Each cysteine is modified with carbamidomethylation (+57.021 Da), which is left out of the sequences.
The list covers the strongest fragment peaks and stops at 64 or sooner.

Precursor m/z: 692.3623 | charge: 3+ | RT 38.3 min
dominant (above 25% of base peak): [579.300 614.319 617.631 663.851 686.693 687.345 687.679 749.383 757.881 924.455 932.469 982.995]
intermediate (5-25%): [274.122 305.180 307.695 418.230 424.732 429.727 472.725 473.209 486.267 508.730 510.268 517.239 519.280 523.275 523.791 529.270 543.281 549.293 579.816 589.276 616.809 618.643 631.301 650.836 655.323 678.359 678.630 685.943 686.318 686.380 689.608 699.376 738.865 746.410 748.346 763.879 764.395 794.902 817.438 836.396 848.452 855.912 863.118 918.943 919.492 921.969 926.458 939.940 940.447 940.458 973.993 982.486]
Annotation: {"y3": 305.180, "y8++": 424.732, "b9++": 543.281, "b11++": 614.319, "b12++": 663.851, "y6": 678.359, "precursor-NH3+++": 686.693, "b13++": 699.376, "y7": 749.383, "b14++": 763.879, "y8": 848.452, "y9": 919.492, "y17++": 924.455, "y18++": 973.993}
First choice: KVTQREDLDAAVAEMLASK - very strong
Modifications: none; Explained intensity: 26%; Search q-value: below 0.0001; Precursor neutral mass: 2074.065 Da

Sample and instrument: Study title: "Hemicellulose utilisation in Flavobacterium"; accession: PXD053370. The origin of the sample is Flavobacterium sp. F52. Sample details: strain: DSM2064 (UW101); material: whole cells; medium: minimal A medium with xyloglucan. Protein cleavage by trypsin. Note that the instrument was Orbitrap Fusion.